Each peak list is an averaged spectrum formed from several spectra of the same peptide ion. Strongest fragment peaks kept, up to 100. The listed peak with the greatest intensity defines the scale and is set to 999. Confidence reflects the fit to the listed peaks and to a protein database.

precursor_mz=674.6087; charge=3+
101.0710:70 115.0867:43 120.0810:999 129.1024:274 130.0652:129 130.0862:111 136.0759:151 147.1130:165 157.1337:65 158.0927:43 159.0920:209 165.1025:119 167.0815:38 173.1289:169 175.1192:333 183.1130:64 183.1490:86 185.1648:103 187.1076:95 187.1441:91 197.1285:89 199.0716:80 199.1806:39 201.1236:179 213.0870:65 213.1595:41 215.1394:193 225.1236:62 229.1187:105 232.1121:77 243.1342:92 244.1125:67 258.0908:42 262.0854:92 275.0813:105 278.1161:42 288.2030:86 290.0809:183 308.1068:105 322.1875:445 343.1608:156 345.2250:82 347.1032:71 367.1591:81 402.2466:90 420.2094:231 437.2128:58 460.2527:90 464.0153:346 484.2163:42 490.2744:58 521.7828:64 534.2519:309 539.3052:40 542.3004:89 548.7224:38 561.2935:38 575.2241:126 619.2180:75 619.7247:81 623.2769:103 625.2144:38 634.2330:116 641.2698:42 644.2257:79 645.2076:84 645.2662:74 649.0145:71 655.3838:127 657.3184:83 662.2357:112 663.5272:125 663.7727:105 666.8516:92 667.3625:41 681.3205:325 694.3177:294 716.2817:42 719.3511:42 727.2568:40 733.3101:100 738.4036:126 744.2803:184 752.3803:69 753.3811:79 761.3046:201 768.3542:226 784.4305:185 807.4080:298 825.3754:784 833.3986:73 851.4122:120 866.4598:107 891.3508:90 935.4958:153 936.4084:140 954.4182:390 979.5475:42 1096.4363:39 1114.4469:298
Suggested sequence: VSNC(cam)NWFC(cam)EGSFNGSEK
Probability correct: 0.99
Other candidates: none
Mods: carbamidomethylation on C4 and carbamidomethylation on C8
Chemical formula: C85H120N24O30S2
Bonds covered: 11 of 16
Assigned peaks:
147.1130: y1
420.2094: y4
534.2519: y5
681.3205: y6
768.3542: y7
825.3754: y8
954.4182: y9
1114.4469: y10
187.1076: b2
575.2241: b5
761.3046: b6
129.1024: y1-H2O
130.0862: y1-NH3
936.4084: y9-H2O
1096.4363: y10-H2O
548.7224: y10-H2O 2+
744.2803: b6-NH3
891.3508: b7-NH3
733.3101: a6
347.1032: internal-C(cam)EG
120.0810: imm(F)
159.0920: imm(W)

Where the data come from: The sample material stems from Homo sapiens. Acquired with HCD fragmentation.